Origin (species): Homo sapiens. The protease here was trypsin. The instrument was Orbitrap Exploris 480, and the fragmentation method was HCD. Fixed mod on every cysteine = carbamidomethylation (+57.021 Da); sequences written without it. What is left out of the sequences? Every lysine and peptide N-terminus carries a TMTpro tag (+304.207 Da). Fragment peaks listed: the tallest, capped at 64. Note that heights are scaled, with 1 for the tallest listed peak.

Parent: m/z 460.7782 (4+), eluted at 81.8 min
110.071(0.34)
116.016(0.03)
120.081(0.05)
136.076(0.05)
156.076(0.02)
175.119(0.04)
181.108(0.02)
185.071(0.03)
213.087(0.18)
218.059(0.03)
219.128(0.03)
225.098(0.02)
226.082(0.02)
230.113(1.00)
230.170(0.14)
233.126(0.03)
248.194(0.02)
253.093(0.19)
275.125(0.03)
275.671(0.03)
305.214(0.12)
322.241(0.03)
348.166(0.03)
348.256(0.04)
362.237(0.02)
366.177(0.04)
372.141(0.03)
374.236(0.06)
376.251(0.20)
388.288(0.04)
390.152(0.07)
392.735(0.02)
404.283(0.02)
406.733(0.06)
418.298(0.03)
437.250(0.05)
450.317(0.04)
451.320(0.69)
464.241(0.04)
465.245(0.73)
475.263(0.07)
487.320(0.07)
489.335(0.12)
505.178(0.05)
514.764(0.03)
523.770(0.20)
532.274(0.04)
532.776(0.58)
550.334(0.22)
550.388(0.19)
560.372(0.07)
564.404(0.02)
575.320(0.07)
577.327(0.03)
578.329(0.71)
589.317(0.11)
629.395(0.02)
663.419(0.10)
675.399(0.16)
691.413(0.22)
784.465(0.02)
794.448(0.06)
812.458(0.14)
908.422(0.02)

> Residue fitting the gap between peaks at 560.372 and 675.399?
The residue mass of asparagine (N) with deamidation is 115.027, which matches the gap of 115.027.

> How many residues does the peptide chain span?
Number of residues: 11.

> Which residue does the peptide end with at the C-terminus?
Lysine, K.

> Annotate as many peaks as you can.
mz,ion
451.320,y1 +K
550.388,y2 +V
376.251,b1 +A
489.335,b2 +L
560.372,b3 +A
675.399,b4 +N[Deamidated]
812.458,b5 +H
406.733,b5++
475.263,b6++ +H
532.776,b7++ +D
589.317,b8++ +L
794.448,b5-H2O
523.770,b7-H2O++
348.256,a1
784.465,a5
366.177,internal HDL
390.152,internal N[Deamidated]HH
505.178,internal N[Deamidated]HHD
110.071,immonium H
305.214,tag ion

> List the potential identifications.
#1 ALAN[Deamidated]HHDLLVK: confident, 99%

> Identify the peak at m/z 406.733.
m/z 406.733: b5++, the first 5 residues (ALANH), charge 2+.

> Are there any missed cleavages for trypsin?
Zero missed sites.

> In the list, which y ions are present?
y1 and y2.